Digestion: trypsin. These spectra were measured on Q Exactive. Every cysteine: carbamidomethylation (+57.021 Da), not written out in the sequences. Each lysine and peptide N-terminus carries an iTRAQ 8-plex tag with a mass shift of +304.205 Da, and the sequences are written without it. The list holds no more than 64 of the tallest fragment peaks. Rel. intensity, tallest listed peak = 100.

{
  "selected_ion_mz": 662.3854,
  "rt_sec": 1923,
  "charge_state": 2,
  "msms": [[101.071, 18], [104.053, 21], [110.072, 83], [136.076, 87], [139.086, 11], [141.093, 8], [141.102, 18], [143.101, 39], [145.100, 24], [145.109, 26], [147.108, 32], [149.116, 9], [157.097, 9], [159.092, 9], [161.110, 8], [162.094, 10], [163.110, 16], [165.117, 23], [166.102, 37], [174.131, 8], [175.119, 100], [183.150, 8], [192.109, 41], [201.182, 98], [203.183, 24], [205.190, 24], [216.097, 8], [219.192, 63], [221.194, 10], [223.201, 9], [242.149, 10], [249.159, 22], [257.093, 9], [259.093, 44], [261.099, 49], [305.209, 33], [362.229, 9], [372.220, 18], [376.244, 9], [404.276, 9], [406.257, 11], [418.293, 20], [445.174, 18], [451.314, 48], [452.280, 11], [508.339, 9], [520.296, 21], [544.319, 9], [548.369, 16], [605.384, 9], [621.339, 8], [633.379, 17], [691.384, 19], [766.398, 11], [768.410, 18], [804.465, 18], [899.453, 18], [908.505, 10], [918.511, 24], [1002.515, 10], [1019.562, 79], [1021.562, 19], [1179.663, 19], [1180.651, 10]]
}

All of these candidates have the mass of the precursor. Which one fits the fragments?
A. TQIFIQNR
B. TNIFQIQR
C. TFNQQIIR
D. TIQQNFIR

Pick B, TNIFQIQR. Matched ions (b and y): 3 for A, 9 for B, 3 for C and 3 for D.

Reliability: 99%
Fragment ions: Imm-Q at 101.07; y1 at 175.12; tag ion at 305.21; b1 at 406.26; b2 at 520.30; y4 at 544.32; a3 at 605.38; b3 at 633.38; y5 at 691.38; y6 at 804.47; b5 at 908.51; y7 at 918.51